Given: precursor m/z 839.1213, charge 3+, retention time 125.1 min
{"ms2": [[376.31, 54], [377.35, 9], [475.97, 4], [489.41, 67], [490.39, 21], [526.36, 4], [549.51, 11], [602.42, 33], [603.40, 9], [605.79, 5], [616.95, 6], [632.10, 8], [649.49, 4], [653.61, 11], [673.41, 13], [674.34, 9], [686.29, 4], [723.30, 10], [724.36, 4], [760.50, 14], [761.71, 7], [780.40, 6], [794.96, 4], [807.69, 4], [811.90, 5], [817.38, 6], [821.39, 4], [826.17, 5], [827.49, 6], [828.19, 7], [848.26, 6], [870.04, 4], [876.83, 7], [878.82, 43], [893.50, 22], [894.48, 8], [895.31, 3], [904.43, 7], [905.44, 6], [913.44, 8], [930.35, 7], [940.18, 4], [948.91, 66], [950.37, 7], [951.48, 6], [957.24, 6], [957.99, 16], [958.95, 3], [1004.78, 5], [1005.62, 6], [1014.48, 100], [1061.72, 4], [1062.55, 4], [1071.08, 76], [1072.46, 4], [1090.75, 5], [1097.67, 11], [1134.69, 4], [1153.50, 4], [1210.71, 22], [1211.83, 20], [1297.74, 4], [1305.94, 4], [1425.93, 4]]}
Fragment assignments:
| m/z | ion |
|---|---|
| 376.31 | y1 +K(+229.16) |
| 489.41 | y2 +I |
| 602.42 | y3 +I |
| 673.41 | y4 +A |
| 760.50 | y5 +S |
| 1090.75 | y8 +DQS |
| 653.61 | y10++ +SQ |
| 811.90 | y13++ +GFI |
| 723.30 | b5 |
| 780.40 | b6 +G |
| 893.50 | b7 +I |
| 950.37 | b8 +G |
| 1097.67 | b9 +F |
| 549.51 | b9++ |
| 1210.71 | b10 +I |
| 1297.74 | b11 +S |
| 649.49 | b11++ |
| 878.82 | b15++ |
| 1014.48 | b18++ +SAI |
| 377.35 | y1 iso1 |
| 490.39 | y2 iso1 |
| 603.40 | y3 iso1 |
| 724.36 | b5 iso1 |
| 894.48 | b7 iso1 |
| 1211.83 | b10 iso1 |
Assignment: (+229.16)-GYDSAGIGFISQDQSSAIIK(+229.16)
Certainty: 0.99
Mods: a TMT 6/10/11-plex tag on the N-terminus and a TMT 6/10/11-plex tag on K20
Elemental formula: C106[13C]8H181N25[15N]2O36
Theoretical neutral mass: 2514.3372 Da
Bonds covered: 13 of 19
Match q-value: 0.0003
Protein match: glutamine--fructose-6-phosphate transaminase (isomerizing) (PAPYR_7216, A0ABQ8UDD4)
Protein positions: 28-47
Taxon: Paratrimastix pyriformis
Residues whose order the peaks leave open: G1-A5, D13-S15

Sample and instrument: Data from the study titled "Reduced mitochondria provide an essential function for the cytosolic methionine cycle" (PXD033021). The sample was taken from Paratrimastix pyriformis. The sample: material: cells; tmt channels: differential centrifugation subcellular fractions (LOPIT). Digestion was done with trypsin. Instrument: Orbitrap Fusion (fragmentation by CID). The fragment scans are low resolution (about ±0.5 m/z).